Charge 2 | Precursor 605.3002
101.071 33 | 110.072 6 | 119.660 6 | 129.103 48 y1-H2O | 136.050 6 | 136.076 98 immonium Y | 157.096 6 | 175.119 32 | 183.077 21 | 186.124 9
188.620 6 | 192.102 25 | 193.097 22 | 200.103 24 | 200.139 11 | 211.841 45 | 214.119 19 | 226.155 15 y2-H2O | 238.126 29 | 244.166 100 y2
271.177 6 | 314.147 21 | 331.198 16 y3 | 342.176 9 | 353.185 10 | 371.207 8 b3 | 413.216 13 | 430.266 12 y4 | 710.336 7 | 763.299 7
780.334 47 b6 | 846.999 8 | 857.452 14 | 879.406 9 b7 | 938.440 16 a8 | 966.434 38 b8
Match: RVDYMDVSPK
Certainty: likely, 80%

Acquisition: Sample: Bacillus subtilis subsp. subtilis str. 168. Conditions of this sample: strain: 168. Proteolysis was carried out with trypsin. The instrument was Q Exactive.